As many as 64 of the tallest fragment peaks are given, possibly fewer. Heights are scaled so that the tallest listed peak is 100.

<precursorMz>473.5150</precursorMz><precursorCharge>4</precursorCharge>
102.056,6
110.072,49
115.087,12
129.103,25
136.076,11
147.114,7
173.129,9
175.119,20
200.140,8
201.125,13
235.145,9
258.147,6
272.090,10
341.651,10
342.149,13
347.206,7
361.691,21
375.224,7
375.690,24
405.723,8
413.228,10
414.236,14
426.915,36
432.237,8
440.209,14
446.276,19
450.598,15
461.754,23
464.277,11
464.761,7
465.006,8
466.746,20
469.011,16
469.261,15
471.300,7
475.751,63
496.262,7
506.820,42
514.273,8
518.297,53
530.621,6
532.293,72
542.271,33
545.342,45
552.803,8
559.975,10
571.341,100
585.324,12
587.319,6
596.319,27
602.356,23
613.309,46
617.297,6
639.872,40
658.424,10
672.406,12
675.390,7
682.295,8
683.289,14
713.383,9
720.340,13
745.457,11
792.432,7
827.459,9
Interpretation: GRAQEAHEAIRPTSVLR (confident)
Modifications: none
Calculated mass: 1890.0184 Da
Precursor error: +6.6 ppm
Matched intensity: 42%
Taxon: Acididesulfobacillus acetoxydans
Neutral mass: 1890.031 Da
Order not fixed by the main ion series: G1-R2, A3-Q4, I10-R11, P12-L16
Labelled peaks: 571.341 y_10++, 110.072 H immonium, 613.309 b_6+, 506.820 y_9++, 639.872 y_11++, 426.915 y_11+++, 542.271 b_5+, 375.690 b_7++, 175.119 y_1+, 469.011 p-H2O++++, 450.598 y_12+++, 469.261 p-NH3++++, 440.209 b_8++, 672.406 y_6+, 559.975 y_15+++, 413.228 b_4+, 514.273 a_5+, 675.390 y_12++, 471.300 y_8++, 102.056 E immonium

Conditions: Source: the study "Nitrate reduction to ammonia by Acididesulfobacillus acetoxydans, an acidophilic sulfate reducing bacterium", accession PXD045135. The sample material stems from Acididesulfobacillus acetoxydans. Sample conditions: strain: DSM 29876; material: cells; medium: anoxic basal medium with glycerol and yeast extract; time: mid-exponential phase; treatment: sulfate as electron acceptor (20 mM sulfate). Enzyme used for proteolysis: trypsin. Instrument: Orbitrap Exploris 480 (fragmentation by HCD).